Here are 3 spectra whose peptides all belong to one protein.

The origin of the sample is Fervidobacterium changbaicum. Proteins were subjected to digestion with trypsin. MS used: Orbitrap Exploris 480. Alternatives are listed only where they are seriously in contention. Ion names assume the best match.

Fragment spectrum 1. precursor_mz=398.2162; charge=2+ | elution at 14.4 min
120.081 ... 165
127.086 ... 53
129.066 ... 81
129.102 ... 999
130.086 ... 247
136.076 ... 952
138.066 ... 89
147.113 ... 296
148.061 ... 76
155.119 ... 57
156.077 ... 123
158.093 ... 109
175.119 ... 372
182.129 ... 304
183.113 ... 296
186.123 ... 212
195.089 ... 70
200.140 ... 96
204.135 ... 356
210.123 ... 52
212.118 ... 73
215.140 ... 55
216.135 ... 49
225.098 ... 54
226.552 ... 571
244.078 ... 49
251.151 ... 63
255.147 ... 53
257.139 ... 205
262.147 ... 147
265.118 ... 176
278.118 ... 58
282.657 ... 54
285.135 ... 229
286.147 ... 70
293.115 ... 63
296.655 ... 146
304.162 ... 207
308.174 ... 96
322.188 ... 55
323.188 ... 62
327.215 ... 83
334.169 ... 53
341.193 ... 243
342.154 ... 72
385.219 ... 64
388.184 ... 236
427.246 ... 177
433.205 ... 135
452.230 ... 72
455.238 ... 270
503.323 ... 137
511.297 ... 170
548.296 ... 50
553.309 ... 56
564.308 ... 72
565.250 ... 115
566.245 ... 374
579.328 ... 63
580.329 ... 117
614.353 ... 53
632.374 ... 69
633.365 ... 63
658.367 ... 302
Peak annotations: y1 = 147.113; y2 = 204.135; y3 = 341.193; y5 = 511.297; y6 = 658.367; b2 = 285.135; b3 = 342.154; b4 = 455.238; b5 2+ = 296.655; y1-H2O = 129.102; y1-NH3 = 130.086; y2-H2O = 186.123; a2 = 257.139; a4 = 427.246; int GLH = 308.174; imm. F = 120.081
Peptide candidates:
- HFGLHGK: confident

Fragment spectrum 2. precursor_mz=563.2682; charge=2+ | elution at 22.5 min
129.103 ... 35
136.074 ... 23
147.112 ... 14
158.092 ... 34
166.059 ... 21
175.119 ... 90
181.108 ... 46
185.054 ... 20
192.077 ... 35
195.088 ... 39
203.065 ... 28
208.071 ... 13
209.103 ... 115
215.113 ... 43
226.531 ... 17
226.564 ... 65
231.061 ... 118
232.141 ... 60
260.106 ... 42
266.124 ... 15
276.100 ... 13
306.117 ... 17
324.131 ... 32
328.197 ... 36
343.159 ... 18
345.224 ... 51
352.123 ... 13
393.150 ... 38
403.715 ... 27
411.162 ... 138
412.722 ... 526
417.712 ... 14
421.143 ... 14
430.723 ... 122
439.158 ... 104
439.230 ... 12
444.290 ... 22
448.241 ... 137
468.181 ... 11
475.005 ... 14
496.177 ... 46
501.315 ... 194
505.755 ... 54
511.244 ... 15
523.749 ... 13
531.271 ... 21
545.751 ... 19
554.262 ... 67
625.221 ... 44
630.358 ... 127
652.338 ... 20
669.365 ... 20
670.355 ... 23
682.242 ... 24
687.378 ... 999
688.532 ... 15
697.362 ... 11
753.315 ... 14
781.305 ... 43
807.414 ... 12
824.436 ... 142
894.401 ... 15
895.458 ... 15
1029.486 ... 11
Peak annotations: y1 = 175.119; y2 = 232.141; y3 = 345.224; y4 = 444.290; y5 = 501.315; y6 = 630.358; y7 = 687.378; y8 = 824.436; y8 2+ = 412.722; y9 2+ = 448.241; y10 2+ = 505.755; b2 = 231.061; b4 = 439.158; b5 = 496.177; b6 = 625.221; b7 = 682.242; b8 = 781.305; b9 = 894.401; y1-NH3 = 158.092; y2-NH3 = 215.113; y3-NH3 = 328.197; y7-H2O = 669.365; y7-NH3 = 670.355; y8-NH3 = 807.414; y8-H2O 2+ = 403.715; b4-H2O = 421.143; a2 = 203.065; a4 = 411.162; a5 = 468.181; a8 = 753.315; prec-H2O 2+ = 554.262; int AH-CO = 181.108; int HG = 195.088; int AH = 209.103; int AHG = 266.124; int DAH = 324.131; int GEGV = 343.159
Peptide candidates:
- DDAHGEGVLGR: confident

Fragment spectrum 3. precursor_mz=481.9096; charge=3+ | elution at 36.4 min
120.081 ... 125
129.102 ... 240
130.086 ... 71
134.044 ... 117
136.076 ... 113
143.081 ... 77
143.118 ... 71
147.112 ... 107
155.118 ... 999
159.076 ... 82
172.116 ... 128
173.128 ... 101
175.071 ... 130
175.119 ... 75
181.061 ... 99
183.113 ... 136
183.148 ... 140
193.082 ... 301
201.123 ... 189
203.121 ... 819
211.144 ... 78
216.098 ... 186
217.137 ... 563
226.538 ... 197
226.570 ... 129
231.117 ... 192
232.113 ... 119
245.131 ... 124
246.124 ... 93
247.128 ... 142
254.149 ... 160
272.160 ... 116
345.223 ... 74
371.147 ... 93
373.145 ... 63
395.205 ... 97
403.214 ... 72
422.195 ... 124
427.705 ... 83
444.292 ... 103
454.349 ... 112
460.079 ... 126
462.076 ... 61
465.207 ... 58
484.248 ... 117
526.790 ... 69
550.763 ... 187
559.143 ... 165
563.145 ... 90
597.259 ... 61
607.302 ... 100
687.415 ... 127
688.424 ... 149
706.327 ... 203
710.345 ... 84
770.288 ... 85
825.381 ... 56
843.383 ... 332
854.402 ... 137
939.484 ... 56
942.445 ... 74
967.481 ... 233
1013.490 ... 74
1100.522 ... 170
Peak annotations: y1 = 134.044; y2 = 247.128; y6 = 706.327; y7 = 843.383; y7 2+ = 422.195; y8 = 942.445; y9 = 1013.490; y10 = 1100.522; y10 2+ = 550.763; y11 2+ = 607.302; b2 = 231.117; y7-H2O = 825.381; a2 = 203.121; int ISA-H2O = 254.149; int ISA = 272.160; int SAVH = 395.205
Peptide candidates:
- VMISAVHSKEDLD: confident

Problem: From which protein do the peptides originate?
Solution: 8-amino-7-ketopelargonate synthase (CBS1_05690, A0ABX5QS44).

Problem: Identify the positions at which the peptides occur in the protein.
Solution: DDAHGEGVLGR (209-219), HFGLHGK (227-233), VMISAVHSKEDLD (367-379).

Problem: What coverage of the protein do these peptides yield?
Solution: 31 out of 395 residues (8%).